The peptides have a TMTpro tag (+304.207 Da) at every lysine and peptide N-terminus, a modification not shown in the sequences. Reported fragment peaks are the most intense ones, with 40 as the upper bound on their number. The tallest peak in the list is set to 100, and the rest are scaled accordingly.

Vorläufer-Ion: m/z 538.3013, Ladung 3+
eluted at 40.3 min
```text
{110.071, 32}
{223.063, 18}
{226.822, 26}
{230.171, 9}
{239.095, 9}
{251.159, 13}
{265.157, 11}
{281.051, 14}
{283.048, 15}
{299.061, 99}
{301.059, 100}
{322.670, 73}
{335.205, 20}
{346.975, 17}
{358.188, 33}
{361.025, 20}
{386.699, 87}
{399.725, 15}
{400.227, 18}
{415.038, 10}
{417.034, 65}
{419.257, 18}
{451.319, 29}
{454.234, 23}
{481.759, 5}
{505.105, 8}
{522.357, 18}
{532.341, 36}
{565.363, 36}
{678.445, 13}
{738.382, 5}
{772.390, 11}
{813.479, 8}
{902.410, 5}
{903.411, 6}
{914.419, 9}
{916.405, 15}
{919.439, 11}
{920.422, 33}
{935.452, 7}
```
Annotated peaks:
451.319,y(1)
565.363,y(2)
678.445,y(3)
265.157,b(2)++
322.670,b(3)++
358.188,b(4)++
772.390,b(5)
386.699,b(5)++
935.452,b(6)
110.071,imm H
Putative peptide: SHDAGYINK
Confidence in the match: very high
Could also be: n/a
Modified residues: only the fixed ones
Theoretical neutral mass: 1611.8866 Da
Error: -2.8 ppm
Backbone bonds with an ion: 7 of 8
Measured neutral mass: 1611.882 Da
Termini: one end was not made by the enzyme
Stretches of unproven order: S1-H2

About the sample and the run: Protein digestion was performed with trypsin. Data were collected on Orbitrap Fusion Lumos.